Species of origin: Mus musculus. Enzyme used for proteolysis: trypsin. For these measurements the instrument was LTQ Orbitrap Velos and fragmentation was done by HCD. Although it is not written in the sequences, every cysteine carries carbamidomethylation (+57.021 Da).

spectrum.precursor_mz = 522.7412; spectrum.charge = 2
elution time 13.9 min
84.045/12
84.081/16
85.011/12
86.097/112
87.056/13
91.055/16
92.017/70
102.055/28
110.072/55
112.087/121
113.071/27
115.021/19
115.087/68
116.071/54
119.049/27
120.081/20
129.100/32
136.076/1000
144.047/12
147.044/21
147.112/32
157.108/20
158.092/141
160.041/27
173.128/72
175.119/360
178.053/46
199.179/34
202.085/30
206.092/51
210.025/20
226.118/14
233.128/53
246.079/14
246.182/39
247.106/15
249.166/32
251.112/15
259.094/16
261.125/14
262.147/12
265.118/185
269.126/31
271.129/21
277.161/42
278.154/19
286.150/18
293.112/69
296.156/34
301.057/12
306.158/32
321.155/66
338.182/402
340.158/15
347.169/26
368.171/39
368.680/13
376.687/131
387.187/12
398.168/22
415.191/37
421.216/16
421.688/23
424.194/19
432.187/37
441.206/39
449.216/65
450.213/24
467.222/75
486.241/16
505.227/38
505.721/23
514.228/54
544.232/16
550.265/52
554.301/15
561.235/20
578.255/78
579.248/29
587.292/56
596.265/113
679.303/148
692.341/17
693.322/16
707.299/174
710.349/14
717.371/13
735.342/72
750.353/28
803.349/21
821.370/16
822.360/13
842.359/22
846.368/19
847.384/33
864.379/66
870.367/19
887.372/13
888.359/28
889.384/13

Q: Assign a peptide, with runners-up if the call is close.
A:
1. YEREEYR [high, 99%]

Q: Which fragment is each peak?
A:
Imm-E-H2O 84.045
Imm-E 102.055
Imm-R-NH3 112.087
Imm-Y 136.076
y1-H2O 157.108
y1-NH3 158.092
y1 175.119
a2 265.118
internal ER 286.150
b2 293.112
y2-NH3 321.155
y2 338.182
y5-NH3++ 368.171
y5++ 376.687
internal ERE 415.191
a3 421.216
b3-NH3 432.187
y6++ 441.206
b3 449.216
y3 467.222
parent-NH3++ 514.228
internal EREE 544.232
b4-NH3 561.235
b4 578.255
y4-NH3 579.248
y4 596.265
a5 679.303
b5 707.299
y5-NH3 735.342
y6-NH3 864.379
b6 870.367

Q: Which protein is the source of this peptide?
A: Gamma-crystallin D (Crygd, P04342), residues 93 to 99.

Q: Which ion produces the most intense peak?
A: The ion Imm-Y gives the peak at m/z 136.076; it corresponds to the immonium ion of tyrosine.

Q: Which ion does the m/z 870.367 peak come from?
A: m/z 870.367 is labelled b6, which refers to the first 6 residues (YEREEY), charge 1+.